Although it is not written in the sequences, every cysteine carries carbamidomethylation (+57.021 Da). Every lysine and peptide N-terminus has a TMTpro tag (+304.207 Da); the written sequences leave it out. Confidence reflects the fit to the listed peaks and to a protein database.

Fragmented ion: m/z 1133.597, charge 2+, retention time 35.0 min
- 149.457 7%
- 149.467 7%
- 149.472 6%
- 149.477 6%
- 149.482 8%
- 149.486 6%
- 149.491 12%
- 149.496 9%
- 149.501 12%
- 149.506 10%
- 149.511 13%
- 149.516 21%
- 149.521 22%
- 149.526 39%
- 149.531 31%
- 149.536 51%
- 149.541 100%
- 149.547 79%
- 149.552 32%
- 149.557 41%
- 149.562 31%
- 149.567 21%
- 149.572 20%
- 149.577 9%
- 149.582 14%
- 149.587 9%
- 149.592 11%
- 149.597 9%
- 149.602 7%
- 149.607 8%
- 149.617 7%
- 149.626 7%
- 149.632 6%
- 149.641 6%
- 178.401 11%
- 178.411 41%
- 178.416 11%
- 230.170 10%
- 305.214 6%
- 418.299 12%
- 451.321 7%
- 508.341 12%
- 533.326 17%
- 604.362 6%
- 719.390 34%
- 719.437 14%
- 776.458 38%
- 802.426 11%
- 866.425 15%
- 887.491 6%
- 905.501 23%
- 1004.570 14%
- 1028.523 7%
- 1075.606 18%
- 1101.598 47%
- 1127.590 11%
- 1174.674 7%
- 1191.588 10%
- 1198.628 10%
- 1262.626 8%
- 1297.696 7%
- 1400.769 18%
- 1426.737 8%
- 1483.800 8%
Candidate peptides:
1. LDADM[+15.9949]PEVAVEGPNGK, 99%
Calculated monoisotopic mass: 2265.1808 Da
Share of listed intensity explained: 33%
Observed mass: 2265.179 Da
Residues whose order the peaks leave open: P6-E7, P13-N14
Annotation:
451.32,y1
508.34,y2
719.44,y4
776.46,y5
905.50,y6
1004.57,y7
1075.61,y8
1174.67,y9
1400.77,y11
418.30,b1
533.33,b2
604.36,b3
719.39,b4
866.43,b5
1191.59,b8
1262.63,b9
887.49,y6-H2O
1483.80,y12-CH4SO
802.43,b5-CH4SO
1028.52,b7-CH4SO
1127.59,b8-CH4SO
1198.63,b9-CH4SO
1297.70,b10-CH4SO
1426.74,b11-CH4SO
1101.60,parent-CH4SO++
305.21,intact tag

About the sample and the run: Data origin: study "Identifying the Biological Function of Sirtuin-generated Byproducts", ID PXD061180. Sample organism: Homo sapiens. Sample details: strain: HCT116; material: cell lysate; extract: soluble fraction after 48-58 °C heat gradient; multiplexed treatments: water control, O-acetyl-ADP-ribose, ADP-ribose, nicotinamide, NAD, AMP (1 mM each). Protease: trypsin. Spectra from Orbitrap Fusion Lumos, fragmentation method HCD.